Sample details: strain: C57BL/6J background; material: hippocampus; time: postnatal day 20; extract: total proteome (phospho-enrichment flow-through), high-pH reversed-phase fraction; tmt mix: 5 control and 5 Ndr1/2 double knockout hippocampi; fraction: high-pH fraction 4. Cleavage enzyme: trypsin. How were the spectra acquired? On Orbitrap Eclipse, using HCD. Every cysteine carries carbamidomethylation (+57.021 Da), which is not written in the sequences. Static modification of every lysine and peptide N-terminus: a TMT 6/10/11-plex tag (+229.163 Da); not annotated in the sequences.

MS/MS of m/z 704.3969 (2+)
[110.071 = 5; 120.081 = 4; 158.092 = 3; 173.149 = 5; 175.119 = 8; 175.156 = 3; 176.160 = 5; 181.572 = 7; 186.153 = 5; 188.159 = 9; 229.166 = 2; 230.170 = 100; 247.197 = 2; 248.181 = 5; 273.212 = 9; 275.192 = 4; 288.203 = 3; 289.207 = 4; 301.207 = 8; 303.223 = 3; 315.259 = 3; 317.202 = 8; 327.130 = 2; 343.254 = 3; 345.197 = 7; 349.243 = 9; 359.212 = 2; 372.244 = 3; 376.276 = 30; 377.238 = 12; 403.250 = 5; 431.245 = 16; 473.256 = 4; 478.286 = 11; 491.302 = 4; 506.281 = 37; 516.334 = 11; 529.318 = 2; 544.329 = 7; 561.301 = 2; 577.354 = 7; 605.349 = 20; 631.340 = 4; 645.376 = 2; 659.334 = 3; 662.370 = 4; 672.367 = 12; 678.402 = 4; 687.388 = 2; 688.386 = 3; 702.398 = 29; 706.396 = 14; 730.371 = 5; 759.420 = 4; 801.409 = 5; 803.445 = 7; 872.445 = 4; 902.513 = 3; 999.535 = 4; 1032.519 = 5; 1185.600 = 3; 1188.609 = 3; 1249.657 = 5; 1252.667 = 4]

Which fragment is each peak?
- imm(F), 120.081
- whole tag, 230.170
- internal-PND, 327.130
- a1, 349.243
- y1, 376.276
- b1, 377.238
- a2, 478.286
- y2, 491.302
- b2, 506.281
- a3, 577.354
- b3, 605.349
- a4, 678.402
- b4-H2O, 688.386
- y4, 702.398
- b4, 706.396
- b5, 803.445
- y6, 902.513
- b7, 1032.519

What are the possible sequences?
FEVTPNDK (confidence 0.99)
Probable second peptide in the scan: DQWAAAM[Oxidation]TLR, charge 2, m/z 704.37; its peaks: y1 175.119, y2 288.203, b2 473.256, b3 659.334, b4 730.371, b5 801.409, b6 872.445